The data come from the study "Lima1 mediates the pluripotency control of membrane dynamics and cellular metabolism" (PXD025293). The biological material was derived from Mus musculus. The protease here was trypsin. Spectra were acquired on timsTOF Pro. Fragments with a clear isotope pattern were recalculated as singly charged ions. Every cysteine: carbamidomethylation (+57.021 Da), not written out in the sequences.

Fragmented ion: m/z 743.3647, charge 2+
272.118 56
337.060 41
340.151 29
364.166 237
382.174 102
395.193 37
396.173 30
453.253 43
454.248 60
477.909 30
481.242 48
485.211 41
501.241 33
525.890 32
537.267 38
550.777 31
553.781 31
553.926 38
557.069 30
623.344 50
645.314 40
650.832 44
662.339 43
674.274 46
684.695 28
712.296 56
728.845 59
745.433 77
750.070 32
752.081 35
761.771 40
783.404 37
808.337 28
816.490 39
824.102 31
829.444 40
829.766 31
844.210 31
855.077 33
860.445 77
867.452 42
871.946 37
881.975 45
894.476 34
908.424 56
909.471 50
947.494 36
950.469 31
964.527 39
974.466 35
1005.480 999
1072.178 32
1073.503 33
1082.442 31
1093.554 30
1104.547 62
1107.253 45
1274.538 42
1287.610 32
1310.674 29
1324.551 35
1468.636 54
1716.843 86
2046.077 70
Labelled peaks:
b3-H2O	364.166
b3	382.174
b4	481.242
internal-PSWN	485.211
internal-SWNL	501.241
y7	908.424
y8	1005.480
y9	1104.547
ID: FSFVPSWNLTCK, low, 60%; another sequence or form, low, 40%